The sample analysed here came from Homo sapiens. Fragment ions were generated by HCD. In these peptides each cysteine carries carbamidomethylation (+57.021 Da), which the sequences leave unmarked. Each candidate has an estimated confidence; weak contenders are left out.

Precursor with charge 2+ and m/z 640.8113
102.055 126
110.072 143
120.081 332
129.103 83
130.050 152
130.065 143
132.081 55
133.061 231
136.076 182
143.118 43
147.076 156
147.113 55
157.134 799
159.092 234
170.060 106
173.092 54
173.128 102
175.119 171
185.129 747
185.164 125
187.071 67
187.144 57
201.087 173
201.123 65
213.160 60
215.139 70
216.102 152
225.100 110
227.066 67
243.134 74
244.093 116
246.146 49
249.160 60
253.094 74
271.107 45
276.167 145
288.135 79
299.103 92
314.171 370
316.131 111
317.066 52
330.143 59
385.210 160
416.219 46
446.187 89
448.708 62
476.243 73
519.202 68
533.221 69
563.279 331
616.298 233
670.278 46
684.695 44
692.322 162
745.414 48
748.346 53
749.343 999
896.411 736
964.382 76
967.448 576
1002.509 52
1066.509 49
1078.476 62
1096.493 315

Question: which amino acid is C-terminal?
Arginine (R).

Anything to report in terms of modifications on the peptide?
No.

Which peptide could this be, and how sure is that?
ALEAFGESAETR
P(correct): 0.99

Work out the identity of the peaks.
102.055 imm(E), 120.081 imm(F), 157.134 a2, 173.092 internal EA-CO, 175.119 y1, 185.129 b2, 187.071 internal GE, 201.087 internal EA, 215.139 internal LE-CO, 243.134 internal LE, 276.167 y2, 314.171 b3, 385.210 b4, 448.708 y8++, 476.243 y4, 563.279 y5, 692.322 y6, 749.343 y7, 896.411 y8, 967.448 y9, 1078.476 y10-H2O, 1096.493 y10

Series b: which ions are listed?
b2, b3 and b4.

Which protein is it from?
Tubulin-specific chaperone D (TBCD, Q9BTW9), residues 26 to 37.

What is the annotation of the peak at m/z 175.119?
The m/z 175.119 peak is y1, meaning the last residue (R), charge 1+.

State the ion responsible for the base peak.
m/z 749.343, ion y7, the last 7 residues (GESAETR), charge 1+.